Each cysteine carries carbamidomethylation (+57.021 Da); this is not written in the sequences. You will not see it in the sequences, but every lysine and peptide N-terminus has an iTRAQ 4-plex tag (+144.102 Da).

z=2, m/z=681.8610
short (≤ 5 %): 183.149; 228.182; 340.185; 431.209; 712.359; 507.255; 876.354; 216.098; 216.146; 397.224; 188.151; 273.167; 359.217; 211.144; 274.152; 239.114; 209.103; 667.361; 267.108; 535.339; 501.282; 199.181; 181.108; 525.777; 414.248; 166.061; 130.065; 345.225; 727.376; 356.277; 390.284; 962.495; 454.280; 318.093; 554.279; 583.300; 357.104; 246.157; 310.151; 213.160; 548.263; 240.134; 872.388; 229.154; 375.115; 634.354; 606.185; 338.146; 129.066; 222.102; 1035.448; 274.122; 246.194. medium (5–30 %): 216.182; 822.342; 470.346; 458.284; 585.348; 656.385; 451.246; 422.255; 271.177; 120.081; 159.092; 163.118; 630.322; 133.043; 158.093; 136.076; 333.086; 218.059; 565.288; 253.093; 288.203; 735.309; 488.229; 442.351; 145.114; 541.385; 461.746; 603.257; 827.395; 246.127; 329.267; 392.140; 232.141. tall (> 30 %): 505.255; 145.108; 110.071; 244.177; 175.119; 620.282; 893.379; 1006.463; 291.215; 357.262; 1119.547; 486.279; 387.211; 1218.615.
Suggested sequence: VILASDDGCIR (prob. 0.99)
Elemental formula: C54[13C]3H99N16[15N]O19S | Monoisotopic mass: 1361.7095 Da | Precursor error: -1.5 ppm | Explained intensity: 55% | Backbone bonds with an ion: 9 of 10 | Protein match: WD repeat-containing protein 11 (Wdr11, Q8K1X1) | Neutral mass: 1361.707 Da | Residues whose order the peaks leave open: G8-C9
Matched peaks:
133.043,Imm-C(cam)
145.108,cleaved tag
158.093,y1-17
175.119,y1
216.182,a1
218.059,int. GC
244.177,b1
246.127,int. CI-28
271.177,y2-17
274.122,int. CI
288.203,y2
318.093,int. SDD
329.267,a2
333.086,int. DGC
357.262,b2
375.115,int. SDDG
431.209,y3-17
442.351,a3
470.346,b3
488.229,y4-17
505.255,y4
541.385,b4
603.257,y5-17
620.282,y5
735.309,y6
822.342,y7
876.354,y8-17
893.379,y8
1006.463,y9
1119.547,y10

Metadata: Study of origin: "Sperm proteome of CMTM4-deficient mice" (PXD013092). The sample under study is from Mus musculus. The proteins were cleaved with trypsin. The experiment used Q Exactive as its mass spectrometer.